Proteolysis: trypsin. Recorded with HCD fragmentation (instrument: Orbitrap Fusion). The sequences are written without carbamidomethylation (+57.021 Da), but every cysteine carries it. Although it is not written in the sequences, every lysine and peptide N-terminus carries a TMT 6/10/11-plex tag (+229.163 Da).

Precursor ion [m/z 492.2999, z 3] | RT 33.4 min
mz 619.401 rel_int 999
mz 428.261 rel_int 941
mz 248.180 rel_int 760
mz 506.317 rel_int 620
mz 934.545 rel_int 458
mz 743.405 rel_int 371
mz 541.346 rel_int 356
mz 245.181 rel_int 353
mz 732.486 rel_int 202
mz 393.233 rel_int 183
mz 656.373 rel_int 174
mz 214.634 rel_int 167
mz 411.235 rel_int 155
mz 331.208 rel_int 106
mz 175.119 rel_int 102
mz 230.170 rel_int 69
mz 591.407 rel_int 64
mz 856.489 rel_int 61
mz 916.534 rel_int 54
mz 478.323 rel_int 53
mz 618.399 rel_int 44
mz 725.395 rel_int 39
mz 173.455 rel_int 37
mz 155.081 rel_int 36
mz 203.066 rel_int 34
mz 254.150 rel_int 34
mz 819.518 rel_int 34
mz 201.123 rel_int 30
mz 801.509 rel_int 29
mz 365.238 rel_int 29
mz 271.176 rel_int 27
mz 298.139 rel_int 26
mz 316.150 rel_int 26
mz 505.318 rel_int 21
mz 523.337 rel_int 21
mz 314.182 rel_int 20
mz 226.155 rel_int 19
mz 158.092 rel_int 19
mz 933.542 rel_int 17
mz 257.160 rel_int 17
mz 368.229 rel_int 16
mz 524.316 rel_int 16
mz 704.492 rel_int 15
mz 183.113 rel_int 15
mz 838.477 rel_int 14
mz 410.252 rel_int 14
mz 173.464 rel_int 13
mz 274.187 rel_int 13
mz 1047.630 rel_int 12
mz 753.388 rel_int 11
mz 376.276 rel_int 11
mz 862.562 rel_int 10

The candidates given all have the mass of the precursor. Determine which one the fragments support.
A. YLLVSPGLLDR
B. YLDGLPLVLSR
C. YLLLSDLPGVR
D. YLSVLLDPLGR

C, sequence YLLLSDLPGVR.

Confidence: high
Marked peaks: PG internal (155.08) | y1-NH3 (158.09) | y1 (175.12) | LS-H2O internal (183.11) | LS internal (201.12) | SD internal (203.07) | y4^2 (214.63) | intact tag (230.17) | PGV internal (254.15) | y2-NH3 (257.16) | y5^2 (271.18) | y2 (274.19) | LSD-H2O internal (298.14) | y3-NH3 (314.18) | LSD internal (316.15) | y3 (331.21) | a1 (365.24) | b1 (393.23) | y4-H2O (410.25) | y4-NH3 (411.24) | y4 (428.26) | a2 (478.32) | b2 (506.32) | y5-NH3 (524.32) | y5 (541.35) | a3 (591.41) | b3 (619.40) | y6 (656.37) | a4 (704.49) | y7-H2O (725.40) | b4 (732.49) | y7 (743.41) | b5-H2O (801.51) | b5 (819.52) | y8-H2O (838.48) | y8 (856.49) | b6-H2O (916.53) | b6 (934.55) | b7 (1047.63)